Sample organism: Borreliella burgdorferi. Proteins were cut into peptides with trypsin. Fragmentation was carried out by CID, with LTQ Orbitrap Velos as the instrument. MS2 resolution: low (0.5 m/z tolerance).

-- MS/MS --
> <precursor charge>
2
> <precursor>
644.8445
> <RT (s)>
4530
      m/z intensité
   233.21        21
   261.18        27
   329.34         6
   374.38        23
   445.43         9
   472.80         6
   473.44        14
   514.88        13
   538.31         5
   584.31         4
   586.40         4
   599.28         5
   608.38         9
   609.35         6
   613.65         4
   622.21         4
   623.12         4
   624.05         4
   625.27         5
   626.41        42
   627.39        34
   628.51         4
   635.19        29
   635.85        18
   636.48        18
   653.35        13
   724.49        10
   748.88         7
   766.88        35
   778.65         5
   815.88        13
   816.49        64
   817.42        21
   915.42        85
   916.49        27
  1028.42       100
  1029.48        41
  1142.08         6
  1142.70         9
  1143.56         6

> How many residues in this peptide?
Number of residues: 10.

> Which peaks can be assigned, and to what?
ion	m/z
a2	233.21
b2	261.18
b3	374.38
a4	445.43
b4	473.44
y8^2	514.88
y4	538.31
p-H2O^2	635.85
y5	653.35
y6	816.49
y6 M+1	817.42
y7	915.42
y7 M+1	916.49
y8	1028.42
y8 M+1	1029.48
b9	1142.70
b9 M+1	1143.56

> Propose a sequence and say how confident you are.
1) FLIVYDEYVK - high, 99%

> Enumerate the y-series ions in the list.
y4, y5, y6, y7 and y8.

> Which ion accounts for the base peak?
That peak, m/z 1028.42, is y8: the last 8 residues (IVYDEYVK), charge 1+.

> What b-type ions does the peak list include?
b2, b3, b4 and b9.

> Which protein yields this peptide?
PF-32 protein (BB_Q40, H7C7P5), residues 242 to 251.